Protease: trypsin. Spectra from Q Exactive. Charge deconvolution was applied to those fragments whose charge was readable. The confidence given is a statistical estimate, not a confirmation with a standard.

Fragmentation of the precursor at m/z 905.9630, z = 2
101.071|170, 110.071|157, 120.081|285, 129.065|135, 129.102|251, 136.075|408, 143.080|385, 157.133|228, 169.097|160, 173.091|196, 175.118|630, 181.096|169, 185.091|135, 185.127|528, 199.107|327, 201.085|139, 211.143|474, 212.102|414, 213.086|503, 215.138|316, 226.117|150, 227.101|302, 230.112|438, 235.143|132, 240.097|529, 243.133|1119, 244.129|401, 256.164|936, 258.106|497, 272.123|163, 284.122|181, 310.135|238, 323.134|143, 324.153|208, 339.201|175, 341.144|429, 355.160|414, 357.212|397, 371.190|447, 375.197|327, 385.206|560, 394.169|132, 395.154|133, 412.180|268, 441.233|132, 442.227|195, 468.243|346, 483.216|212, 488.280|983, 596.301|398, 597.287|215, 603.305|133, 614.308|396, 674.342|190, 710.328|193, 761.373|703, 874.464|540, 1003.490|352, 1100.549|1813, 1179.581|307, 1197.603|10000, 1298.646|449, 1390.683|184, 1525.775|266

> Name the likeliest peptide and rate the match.
AALEQTPPELSADIAER 0.99

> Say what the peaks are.
101.071 is imm. Q | 143.080 is b2 | 157.133 is internal-AL-CO | 173.091 is internal-AE-CO | 175.118 is y1 | 181.096 is internal-TP-H2O | 185.127 is internal-AL | 199.107 is internal-TP | 201.085 is internal-AE | 212.102 is internal-QT-H2O | 215.138 is internal-LE-CO | 227.101 is internal-PE | 230.112 is internal-QT | 240.097 is internal-EQ-H2O | 243.133 is internal-LE | 256.164 is b3 | 258.106 is internal-EQ | 324.153 is internal-PPE | 357.212 is a4 | 371.190 is internal-LEQ | 375.197 is y3 | 385.206 is b4 | 442.227 is internal-ALEQ | 488.280 is y4 | 596.301 is b6-H2O | 597.287 is b6-NH3 | 603.305 is y5 | 614.308 is b6 | 674.342 is y6 | 761.373 is y7 | 874.464 is y8 | 1003.490 is y9 | 1100.549 is y10 | 1179.581 is y11-H2O | 1197.603 is y11 | 1298.646 is y12

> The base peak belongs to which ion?
At m/z 1197.603: y11, corresponding to the last 11 residues (PPELSADIAER), charge 1+.

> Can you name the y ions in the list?
y1, y3, y4, y5, y6, y7, y8, y9, y10, y11 and y12.

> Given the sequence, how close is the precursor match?
Calc. m/z 905.9627, error +0.3 ppm.